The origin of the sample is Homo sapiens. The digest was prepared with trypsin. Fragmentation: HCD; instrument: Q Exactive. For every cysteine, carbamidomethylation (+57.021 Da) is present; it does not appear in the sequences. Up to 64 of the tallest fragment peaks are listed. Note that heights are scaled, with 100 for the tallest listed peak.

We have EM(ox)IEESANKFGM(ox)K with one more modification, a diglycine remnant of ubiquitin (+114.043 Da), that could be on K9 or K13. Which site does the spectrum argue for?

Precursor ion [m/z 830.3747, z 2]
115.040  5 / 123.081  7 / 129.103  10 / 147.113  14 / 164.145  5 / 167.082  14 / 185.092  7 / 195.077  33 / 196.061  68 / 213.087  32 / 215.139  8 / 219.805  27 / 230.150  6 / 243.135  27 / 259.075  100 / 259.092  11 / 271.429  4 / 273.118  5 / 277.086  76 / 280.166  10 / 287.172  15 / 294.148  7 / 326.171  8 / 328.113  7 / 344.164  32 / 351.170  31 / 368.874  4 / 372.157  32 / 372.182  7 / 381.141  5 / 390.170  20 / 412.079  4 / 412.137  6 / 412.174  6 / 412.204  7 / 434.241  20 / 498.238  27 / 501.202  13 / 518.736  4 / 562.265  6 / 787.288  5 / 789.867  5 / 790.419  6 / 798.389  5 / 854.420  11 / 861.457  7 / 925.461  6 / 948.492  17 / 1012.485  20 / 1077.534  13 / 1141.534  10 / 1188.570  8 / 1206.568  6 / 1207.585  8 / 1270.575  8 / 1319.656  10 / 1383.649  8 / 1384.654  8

Evidence: y1+ at 147.113, y2+ at 294.148 and y3+ at 351.170. Fits K9. Does not fit K13. The peptide is EM(ox)IEESANK(gg)FGM(ox)K; the site is K9.

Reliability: very high
Fragment matches:
mz,ion
129.103,y1-H2O+
147.113,y1+
213.087,b2-CH4SO+
215.139,internal-IE-CO
230.150,y2-CH4SO+
243.135,internal-IE
259.075,b2-H2O+
259.092,internal-EE
273.118,internal-SAN
277.086,b2+
287.172,y3-CH4SO+
294.148,y2+
326.171,b3-CH4SO+
351.170,y3+
372.157,b3-H2O+
390.170,b3+
434.241,y4-CH4SO+
498.238,y4+
501.202,b4-H2O+
562.265,y9-H2O++
790.419,y6-CH4SO+
854.420,y6+
861.457,y7-CH4SO+
925.461,y7+
948.492,y8-CH4SO+
1012.485,y8+
1077.534,y9-CH4SO+
1141.534,y9+
1270.575,y10+
1319.656,y11-CH4SO+
1383.649,y11+
1384.654,y11+ isotope